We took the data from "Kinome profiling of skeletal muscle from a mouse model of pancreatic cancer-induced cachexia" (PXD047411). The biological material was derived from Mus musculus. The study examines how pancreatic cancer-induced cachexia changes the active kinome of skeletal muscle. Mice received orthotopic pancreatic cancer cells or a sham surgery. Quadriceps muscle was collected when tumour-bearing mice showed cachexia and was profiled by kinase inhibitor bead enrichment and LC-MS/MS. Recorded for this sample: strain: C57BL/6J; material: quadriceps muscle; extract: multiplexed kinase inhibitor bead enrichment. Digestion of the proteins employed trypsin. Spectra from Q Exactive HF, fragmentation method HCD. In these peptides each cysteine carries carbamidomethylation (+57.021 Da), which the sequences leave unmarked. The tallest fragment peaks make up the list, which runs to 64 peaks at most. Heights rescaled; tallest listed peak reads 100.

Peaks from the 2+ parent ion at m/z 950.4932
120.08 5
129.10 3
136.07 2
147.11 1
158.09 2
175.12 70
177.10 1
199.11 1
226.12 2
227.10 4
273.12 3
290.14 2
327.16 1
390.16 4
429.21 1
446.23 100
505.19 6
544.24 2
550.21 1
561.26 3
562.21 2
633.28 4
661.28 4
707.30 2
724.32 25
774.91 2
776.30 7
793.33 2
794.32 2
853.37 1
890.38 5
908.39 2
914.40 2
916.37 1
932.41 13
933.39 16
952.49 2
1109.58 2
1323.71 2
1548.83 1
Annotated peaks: y1 +K at 147.11 | y9 at 1109.58 | y11 +TI at 1323.71 | y13 +PQ at 1548.83 | y13++ at 774.91 | y1-H2O at 129.10 | a2 at 177.10 | imm. F at 120.08 | imm. Y at 136.07
Top candidate: GFFPQTITQEYEAIKK (0.90)
Modifications: none
Intensity explained: 6%
Bond coverage: 4 of 15
Protein match: Nebulin (Neb, A0A571BF58)
Position in protein: 464-479
Precursor neutral mass: 1898.972 Da
Order not fixed by the main ion series: G1-F3, P4-Q5, T6-I7, T8-K15